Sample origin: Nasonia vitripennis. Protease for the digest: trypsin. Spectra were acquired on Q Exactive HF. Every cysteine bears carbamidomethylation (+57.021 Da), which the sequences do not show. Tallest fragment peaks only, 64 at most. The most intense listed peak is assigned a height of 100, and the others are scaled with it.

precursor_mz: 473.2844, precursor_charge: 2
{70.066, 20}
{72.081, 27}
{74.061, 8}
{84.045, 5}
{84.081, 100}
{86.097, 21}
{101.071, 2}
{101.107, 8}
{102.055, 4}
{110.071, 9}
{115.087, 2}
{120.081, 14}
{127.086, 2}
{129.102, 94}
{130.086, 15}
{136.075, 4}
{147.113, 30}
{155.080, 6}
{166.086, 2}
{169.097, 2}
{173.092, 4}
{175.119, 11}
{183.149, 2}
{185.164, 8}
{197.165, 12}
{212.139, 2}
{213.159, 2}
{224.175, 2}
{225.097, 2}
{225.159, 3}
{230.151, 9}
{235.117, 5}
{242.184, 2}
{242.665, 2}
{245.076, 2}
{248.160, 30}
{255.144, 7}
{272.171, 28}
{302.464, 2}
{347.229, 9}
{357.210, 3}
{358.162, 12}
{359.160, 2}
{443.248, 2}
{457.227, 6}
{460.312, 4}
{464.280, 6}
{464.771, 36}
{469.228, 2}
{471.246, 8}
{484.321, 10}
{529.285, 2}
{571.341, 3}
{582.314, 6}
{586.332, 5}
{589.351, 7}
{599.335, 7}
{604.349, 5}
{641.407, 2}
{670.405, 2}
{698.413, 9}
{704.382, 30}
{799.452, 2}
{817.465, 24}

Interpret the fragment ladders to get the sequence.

With a charge of 2+, the precursor at m/z 473.2844 amounts to 944.554 Da as a neutral molecule.

y series, read from the C-terminus, starting from water plus a proton (19.018):
y1 147.113: +128.095 = K
y2 248.160: +101.047 = T
y3 347.229: +99.069 = V
y4 460.312: +113.083 = L/I
y5 589.351: +129.039 = E
y6 704.382: +115.031 = D
y7 817.465: +113.083 = L/I
Last y ion to MH+: 128.10 = K

b series, read from the N-terminus, beginning at a proton (1.007):
b2 242.184: +241.177 = a gap that fits K + L/I (order open)
b3 357.210: +115.026 = D
b5 599.335: +242.125 = a gap that fits E + L/I, or K + N (order open)
b6 698.413: +99.078 = V
b7 799.452: +101.039 = T
From the last b ion to the whole peptide (MH+, less water): 128.10 = K

The sequence assigned to this spectrum is KLDELVTK, and its computed mass is 944.554 Da. The mass differences alone cannot distinguish L from I.

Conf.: 0.99
Fragment ions: 72.081: imm V, 74.061: imm T, 84.045: imm E-18, 84.081: imm K-17, 86.097: imm L/I, 101.107: a1, 102.055: imm E, 129.102: y1-18, 130.086: y1-17, 147.113: y1, 185.164: int. LV-28, 213.159: int. LV, 224.175: b2-18, 225.159: b2-17, 230.151: y2-18, 235.117: b4-17(2+), 242.184: b2, 245.076: int. DE, 248.160: y2, 347.229: y3, 357.210: b3, 358.162: int. LDE, 443.248: int. ELVT, 457.227: int. DELV, 460.312: y4, 464.280: prec-18(2+), 464.771: prec-17(2+), 469.228: b4-17, 471.246: int. LDEL, 571.341: y5-18, 582.314: b5-17, 589.351: y5, 599.335: b5, 698.413: b6, 704.382: y6, 799.452: b7, 817.465: y7